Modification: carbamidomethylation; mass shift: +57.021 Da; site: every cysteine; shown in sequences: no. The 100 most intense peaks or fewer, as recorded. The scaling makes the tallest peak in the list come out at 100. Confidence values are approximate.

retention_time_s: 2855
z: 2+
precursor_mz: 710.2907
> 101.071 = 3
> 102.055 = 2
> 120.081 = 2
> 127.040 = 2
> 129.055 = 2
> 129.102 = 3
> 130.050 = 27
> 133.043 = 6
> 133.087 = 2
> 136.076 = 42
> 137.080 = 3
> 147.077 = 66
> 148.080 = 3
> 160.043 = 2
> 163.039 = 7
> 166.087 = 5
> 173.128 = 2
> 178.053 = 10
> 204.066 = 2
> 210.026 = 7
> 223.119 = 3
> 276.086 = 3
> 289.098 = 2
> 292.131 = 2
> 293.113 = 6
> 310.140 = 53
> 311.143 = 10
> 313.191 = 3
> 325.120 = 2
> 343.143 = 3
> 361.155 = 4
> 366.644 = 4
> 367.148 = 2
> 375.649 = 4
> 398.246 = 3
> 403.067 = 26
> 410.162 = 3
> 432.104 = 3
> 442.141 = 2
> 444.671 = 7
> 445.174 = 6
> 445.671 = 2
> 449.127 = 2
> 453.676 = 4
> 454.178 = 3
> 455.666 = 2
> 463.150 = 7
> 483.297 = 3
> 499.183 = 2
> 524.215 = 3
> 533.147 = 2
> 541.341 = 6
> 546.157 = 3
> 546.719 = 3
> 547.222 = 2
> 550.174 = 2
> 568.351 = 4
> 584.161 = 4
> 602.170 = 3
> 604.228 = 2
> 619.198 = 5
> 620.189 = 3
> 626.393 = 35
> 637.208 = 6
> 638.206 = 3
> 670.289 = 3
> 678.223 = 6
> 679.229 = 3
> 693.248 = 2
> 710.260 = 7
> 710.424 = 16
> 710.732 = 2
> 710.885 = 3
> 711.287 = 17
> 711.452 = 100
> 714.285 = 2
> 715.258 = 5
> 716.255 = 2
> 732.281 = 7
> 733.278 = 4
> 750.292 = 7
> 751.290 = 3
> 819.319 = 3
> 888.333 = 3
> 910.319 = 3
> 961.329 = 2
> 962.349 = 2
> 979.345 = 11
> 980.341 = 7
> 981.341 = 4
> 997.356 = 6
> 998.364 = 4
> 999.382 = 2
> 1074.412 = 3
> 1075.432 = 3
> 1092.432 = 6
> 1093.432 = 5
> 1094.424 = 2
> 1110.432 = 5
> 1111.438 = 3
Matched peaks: y1 at 147.08; y2 at 310.14; imm Y at 136.08; y1-NH3 at 130.05; b8-H2O at 979.35; y2 13C at 311.14; b6 at 750.29; b8-H2O 13C at 980.34; b6-H2O at 732.28; y2-NH3 at 293.11; b8 at 997.36; b9-H2O at 1092.43; b5 at 637.21; imm C(cam) at 133.04; b5-H2O at 619.20; b9-H2O 13C at 1093.43; b9 at 1110.43; int. SIC at 361.16; b8-H2O 13C2 at 981.34; b8 13C at 998.36; int. SIC-H2O at 343.14; imm Y 13C at 137.08; b9 13C at 1111.44; y1 13C at 148.08; a1 at 101.07; b6 13C at 751.29; b3-NH3 at 432.10; b7 at 910.32; int. CSLY at 524.22; y5 at 670.29; b5 13C at 638.21; b3 at 449.13; b2 at 289.10; b4 at 550.17; b4-NH3 at 533.15; y2-H2O at 292.13
Match: QCCTSICSLYQ
Confidence: 0.99
Not ruled out: -
Mods: only the fixed ones | Chemical formula: C56H90N16O21S3 | Theoretical neutral mass: 1418.5629 Da | Precursor mass error: +2.8 ppm | Matched intensity: 46% | Species: Homo sapiens | Observed mass: 1418.567 Da | Residues whose order the peaks leave open: Q1-C2

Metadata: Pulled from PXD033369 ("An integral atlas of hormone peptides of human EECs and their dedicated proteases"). In terms of species, the sample is from Homo sapiens. Sample conditions: genotype: CPE knockout. There was no protease digestion in this experiment. Acquisition was done on Orbitrap Exploris 480.